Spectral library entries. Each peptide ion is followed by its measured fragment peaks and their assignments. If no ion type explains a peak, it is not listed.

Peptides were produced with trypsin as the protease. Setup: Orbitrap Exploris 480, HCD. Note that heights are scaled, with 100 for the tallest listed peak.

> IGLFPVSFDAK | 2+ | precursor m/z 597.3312
(120.081;54) = F immonium;
(129.102;53) = y1-H2O;
(130.086;11) = y1-NH3;
(143.118;19) = a2;
(147.112;21) = y1;
(159.076;10) = int DA-CO;
(169.133;10) = int PV-CO;
(171.113;32) = b2;
(187.071;6) = int DA;
(197.128;10) = int PV;
(200.139;10) = y2-H2O;
(201.123;10) = y2-NH3;
(218.150;10) = y2;
(233.165;19) = int LF-CO;
(261.159;10) = int LF;
(284.197;38) = b3;
(318.181;8) = int GLF;
(382.203;18) = y7^2;
(480.247;9) = y4;
(546.252;11) = int PVSFD;
(567.278;17) = y5;
(666.340;12) = y6;
(763.398;100) = y7;
(910.465;26) = y8;
(1080.570;20) = y10
Estimated probability: 99%

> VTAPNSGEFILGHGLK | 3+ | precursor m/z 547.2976
(102.055;19) = E immonium;
(110.071;8) = H immonium;
(120.081;100) = F immonium;
(129.102;33) = y1-H2O;
(130.086;8) = y1-NH3;
(145.097;10) = int TA-CO;
(147.113;20) = y1;
(173.092;8) = int TA;
(173.128;41) = a2;
(183.112;57) = b2-H2O;
(201.123;28) = b2;
(212.103;27) = int PN;
(254.149;22) = b3-H2O;
(299.135;8) = int PNS;
(317.218;13) = y3;
(456.912;11) = y13^3;
(485.197;9) = int PNSGE;
(511.298;30) = y5;
(624.384;37) = y6;
(636.341;9) = y12^2;
(675.861;12) = y13-H2O^2;
(676.352;28) = y13-NH3^2;
(684.866;78) = y13^2;
(720.384;27) = y14^2;
(737.468;16) = y7;
(1013.573;7) = y9;
(1070.597;15) = y10;
(1157.629;19) = y11;
(1271.670;15) = y12
Estimated probability: 99%

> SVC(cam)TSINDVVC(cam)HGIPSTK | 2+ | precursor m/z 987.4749
(129.102;5) = y1-H2O;
(133.043;21) = C(cam) immonium;
(147.113;4) = y1;
(159.112;14) = a2;
(187.107;11) = b2;
(248.160;7) = y2;
(262.085;5) = int C(cam)T;
(335.192;4) = y3;
(347.138;14) = b3;
(414.234;6) = y4-H2O;
(432.244;100) = y4;
(448.185;4) = b4;
(517.206;11) = b5-H2O;
(535.217;4) = b5;
(545.330;3) = y5;
(602.352;13) = y6;
(630.291;6) = b6-H2O;
(739.409;11) = y7;
(763.883;6) = y14^2;
(814.408;7) = y15^2;
(877.375;5) = b8;
(885.915;6) = y16-NH3^2;
(894.422;28) = y16^2;
(899.438;20) = y8;
(958.431;3) = b9-H2O;
(978.473;11) = prec-H2O^2;
(998.506;18) = y9;
(1097.575;12) = y10;
(1212.602;13) = y11;
(1309.626;3) = y12-NH3;
(1326.646;41) = y12;
(1372.603;5) = b12;
(1429.617;9) = b13;
(1439.731;14) = y13;
(1514.707;7) = a14;
(1526.758;17) = y14;
(1542.702;43) = b14;
(1627.808;12) = y15;
(1787.845;4) = y16
Estimated probability: 99%

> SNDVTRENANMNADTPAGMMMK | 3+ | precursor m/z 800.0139
(104.053;30) = M immonium;
(129.102;61) = y1-H2O;
(147.113;30) = y1;
(186.088;15) = int NA;
(202.081;26) = b2;
(246.090;14) = int NM;
(317.108;34) = b3;
(383.176;32) = y7^2;
(409.194;12) = y3;
(542.742;16) = b10-NH3^2;
(551.250;15) = b10^2;
(597.255;15) = y5;
(616.770;17) = b11^2;
(668.297;12) = y6;
(765.346;100) = y7;
(866.388;34) = y8;
(981.420;47) = y9;
(983.414;17) = y18-NH3^2;
(987.450;23) = b9;
(1052.458;36) = y10;
(1084.470;10) = b10-NH3;
(1101.492;43) = b10;
(1149.485;10) = y11-NH3;
(1166.500;36) = y11;
(1232.535;14) = b11
Estimated probability: 99%